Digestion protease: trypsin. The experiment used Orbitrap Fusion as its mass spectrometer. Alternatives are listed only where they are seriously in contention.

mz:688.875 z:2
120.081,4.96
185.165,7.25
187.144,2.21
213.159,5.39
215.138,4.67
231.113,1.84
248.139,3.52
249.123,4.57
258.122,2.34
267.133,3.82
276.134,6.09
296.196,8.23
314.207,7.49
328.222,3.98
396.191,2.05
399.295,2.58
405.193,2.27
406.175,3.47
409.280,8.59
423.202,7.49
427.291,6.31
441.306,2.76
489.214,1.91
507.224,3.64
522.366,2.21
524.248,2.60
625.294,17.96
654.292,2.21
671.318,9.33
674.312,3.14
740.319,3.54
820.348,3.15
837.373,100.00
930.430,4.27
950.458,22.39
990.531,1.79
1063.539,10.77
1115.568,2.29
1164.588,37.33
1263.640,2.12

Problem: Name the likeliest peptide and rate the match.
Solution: IVTLLPDTGERY (confidence 99%)

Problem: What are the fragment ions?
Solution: a2 at 185.165, int(TL-CO) at 187.144, b2 at 213.159, int(TL) at 215.138, b3-H2O at 296.196, b3 at 314.207, int(TLL) at 328.222, a4 at 399.295, b4-H2O at 409.280, b4 at 427.291, y4-NH3 at 507.224, b5-H2O at 522.366, y4 at 524.248, y5 at 625.294, y6 at 740.319, y7-NH3 at 820.348, y7 at 837.373, y8 at 950.458, y9 at 1063.539, y10 at 1164.588

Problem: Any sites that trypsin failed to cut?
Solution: The chain stayed uncut after R11, which makes 1.

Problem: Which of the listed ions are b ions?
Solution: b2, b3 and b4.

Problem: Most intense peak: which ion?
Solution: The signal at m/z 837.373 corresponds to y7, namely the last 7 residues (PDTGERY), charge 1+.

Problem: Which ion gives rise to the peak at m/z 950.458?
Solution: What appears at m/z 950.458 is y8, namely the last 8 residues (LPDTGERY), charge 1+.